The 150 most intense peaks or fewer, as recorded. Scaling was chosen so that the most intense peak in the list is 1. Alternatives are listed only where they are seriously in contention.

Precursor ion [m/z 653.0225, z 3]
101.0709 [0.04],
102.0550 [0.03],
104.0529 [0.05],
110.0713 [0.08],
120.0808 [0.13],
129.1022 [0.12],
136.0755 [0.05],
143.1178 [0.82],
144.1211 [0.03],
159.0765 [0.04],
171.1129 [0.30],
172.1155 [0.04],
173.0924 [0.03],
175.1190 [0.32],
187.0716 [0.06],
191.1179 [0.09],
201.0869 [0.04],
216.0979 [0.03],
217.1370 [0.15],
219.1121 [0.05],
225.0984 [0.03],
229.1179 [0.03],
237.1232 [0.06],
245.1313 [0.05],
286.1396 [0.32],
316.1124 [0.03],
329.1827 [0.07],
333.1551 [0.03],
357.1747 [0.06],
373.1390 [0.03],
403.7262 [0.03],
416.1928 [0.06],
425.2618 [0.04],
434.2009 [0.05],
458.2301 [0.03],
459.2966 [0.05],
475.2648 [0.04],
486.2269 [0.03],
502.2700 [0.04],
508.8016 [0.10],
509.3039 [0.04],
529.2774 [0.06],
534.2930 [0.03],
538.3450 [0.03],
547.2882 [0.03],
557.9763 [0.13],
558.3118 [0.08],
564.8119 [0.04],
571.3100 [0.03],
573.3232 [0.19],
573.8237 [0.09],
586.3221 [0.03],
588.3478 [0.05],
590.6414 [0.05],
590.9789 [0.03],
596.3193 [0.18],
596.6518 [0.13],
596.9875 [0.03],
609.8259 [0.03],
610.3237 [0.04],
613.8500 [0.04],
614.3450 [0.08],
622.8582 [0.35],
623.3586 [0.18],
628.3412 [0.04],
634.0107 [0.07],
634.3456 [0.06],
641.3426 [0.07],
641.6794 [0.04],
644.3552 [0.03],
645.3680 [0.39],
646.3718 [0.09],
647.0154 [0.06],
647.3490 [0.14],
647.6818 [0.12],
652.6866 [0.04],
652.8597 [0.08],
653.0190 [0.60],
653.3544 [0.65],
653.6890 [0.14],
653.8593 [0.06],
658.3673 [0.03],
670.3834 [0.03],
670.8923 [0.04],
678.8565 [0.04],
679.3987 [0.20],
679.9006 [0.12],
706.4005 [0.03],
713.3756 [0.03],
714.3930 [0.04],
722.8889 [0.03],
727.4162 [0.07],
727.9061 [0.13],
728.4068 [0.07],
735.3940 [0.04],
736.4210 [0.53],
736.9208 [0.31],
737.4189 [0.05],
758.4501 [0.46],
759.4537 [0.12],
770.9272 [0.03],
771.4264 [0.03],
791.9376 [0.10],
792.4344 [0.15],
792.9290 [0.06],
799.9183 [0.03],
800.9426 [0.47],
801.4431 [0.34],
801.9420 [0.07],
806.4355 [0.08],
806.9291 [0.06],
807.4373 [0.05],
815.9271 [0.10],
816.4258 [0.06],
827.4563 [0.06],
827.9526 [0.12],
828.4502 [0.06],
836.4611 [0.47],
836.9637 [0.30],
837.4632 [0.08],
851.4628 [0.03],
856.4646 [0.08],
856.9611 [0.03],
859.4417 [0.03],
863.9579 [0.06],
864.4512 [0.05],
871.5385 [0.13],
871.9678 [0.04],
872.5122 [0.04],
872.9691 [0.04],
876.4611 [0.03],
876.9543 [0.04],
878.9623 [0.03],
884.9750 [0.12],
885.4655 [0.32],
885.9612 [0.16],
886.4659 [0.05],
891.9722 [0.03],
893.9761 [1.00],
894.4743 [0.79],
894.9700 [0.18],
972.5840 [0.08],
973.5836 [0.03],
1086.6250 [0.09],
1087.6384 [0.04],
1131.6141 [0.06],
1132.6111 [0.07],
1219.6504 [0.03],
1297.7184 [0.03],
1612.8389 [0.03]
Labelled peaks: y1 175.1190, y8^2+ 508.8016, y9^2+ 573.3232, y10^2+ 622.8582, y11^2+ 679.3987, y12^2+ 736.4210, y13^2+ 800.9426, y14^2+ 836.4611, y14^3+ 557.9763, y15^2+ 893.9761, y15^3+ 596.3193, y16^3+ 634.0107, b2 171.1129, b3 286.1396, b4 357.1747, b16^2+ 891.9722, y9-NH3^2+ 564.8119, y10-H2O^2+ 613.8500, y10-NH3^2+ 614.3450, y11-NH3^2+ 670.8923, y12-H2O^2+ 727.4162, y12-NH3^2+ 727.9061, y13-H2O^2+ 791.9376, y13-NH3^2+ 792.4344, y14-H2O^2+ 827.4563, y14-NH3^2+ 827.9526, y15-H2O^2+ 884.9750, y15-NH3^2+ 885.4655, a2 143.1178, a4 329.1827, precursor-H2O^3+ 647.0154, precursor-NH3^3+ 647.3490, precursor^3+ 653.0190, internal DA-CO 159.0765, internal AE-CO 173.0924, internal DA 187.0716, internal AE 201.0869, internal LD 229.1179, internal DAE 316.1124, immonium E 102.0550, a2 iso1 144.1211, b2 iso1 172.1155, y8^2+ iso1 509.3039, y14^3+ iso1 558.3118, y9^2+ iso1 573.8237, y15^3+ iso1 596.6518, y15^3+ iso2 596.9875, y10^2+ iso1 623.3586, y16^3+ iso1 634.3456, precursor-NH3^3+ iso1 647.6818, precursor^3+ iso1 653.3544, precursor^3+ iso2 653.6890, y11^2+ iso1 679.9006, y12-NH3^2+ iso1 728.4068, y12^2+ iso1 736.9208, y12^2+ iso2 737.4189, y13-NH3^2+ iso1 792.9290, y13^2+ iso1 801.4431, y13^2+ iso2 801.9420, y14-NH3^2+ iso1 828.4502, y14^2+ iso1 836.9637, y14^2+ iso2 837.4632, y15-NH3^2+ iso1 885.9612, y15-NH3^2+ iso2 886.4659, y15^2+ iso1 894.4743, y15^2+ iso2 894.9700
Ranking:
  GLDAENLVESTREVLRR	99%
PTMs: none; Molecular formula: C81H141N27O29; Precursor mass error: +3.5 ppm; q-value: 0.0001; Protein match: Signal recognition particle-docking protein FtsY (Amuc_0425, B2UNF1); Measured neutral mass: 1956.046 Da

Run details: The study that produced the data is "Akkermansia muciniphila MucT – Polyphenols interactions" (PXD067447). Source species: Akkermansia muciniphila ATCC BAA-835. Conditions of this sample: strain: MucT (ATCC BAA-835); material: cells; medium: basal medium; treatment: vehicle control; time: 21 h. The proteins underwent trypsin digestion. Mass spectrometer Orbitrap Exploris 480, fragmentation HCD.